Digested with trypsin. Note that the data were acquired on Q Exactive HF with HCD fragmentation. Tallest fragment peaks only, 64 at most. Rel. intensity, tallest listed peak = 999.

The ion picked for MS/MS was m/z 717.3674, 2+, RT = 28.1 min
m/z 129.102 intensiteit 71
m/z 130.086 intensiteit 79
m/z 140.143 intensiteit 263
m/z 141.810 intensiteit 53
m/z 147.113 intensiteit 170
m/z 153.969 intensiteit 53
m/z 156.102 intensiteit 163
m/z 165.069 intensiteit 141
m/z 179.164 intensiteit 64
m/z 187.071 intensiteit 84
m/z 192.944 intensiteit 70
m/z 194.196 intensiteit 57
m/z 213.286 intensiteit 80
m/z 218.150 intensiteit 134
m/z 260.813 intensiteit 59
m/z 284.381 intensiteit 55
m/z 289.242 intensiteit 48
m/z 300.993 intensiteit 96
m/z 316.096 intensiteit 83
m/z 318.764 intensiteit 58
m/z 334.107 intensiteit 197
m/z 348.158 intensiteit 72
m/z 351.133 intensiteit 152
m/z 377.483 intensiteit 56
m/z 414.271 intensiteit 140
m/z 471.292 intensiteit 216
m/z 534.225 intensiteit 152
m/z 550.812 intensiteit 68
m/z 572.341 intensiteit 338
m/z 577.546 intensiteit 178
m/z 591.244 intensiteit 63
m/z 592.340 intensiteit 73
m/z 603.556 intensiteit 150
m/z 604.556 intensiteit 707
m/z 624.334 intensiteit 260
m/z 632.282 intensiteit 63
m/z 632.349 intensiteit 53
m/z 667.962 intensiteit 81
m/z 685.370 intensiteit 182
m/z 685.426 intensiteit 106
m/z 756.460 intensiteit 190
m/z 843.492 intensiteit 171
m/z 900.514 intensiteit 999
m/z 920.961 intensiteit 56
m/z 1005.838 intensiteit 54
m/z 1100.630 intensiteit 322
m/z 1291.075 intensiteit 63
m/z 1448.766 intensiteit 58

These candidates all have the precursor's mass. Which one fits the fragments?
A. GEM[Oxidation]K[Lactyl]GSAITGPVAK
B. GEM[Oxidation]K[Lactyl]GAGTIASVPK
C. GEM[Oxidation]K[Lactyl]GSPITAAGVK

Choice A, GEM[Oxidation]K[Lactyl]GSAITGPVAK.

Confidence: 0.90
What each peak is:
y1-H2O	129.102
y1-NH3	130.086
y1	147.113
b2	187.071
y2	218.150
b3-H2O	316.096
b3	334.107
M[Oxidation]K[Lactyl] internal	348.158
y4	414.271
y5	471.292
b4	534.225
y6	572.341
b5	591.244
y12-CH4SO++	592.340
y12++	624.334
p-CH4SO++	685.370
y7	685.426
y8	756.460
y9	843.492
y10	900.514
y11	1100.630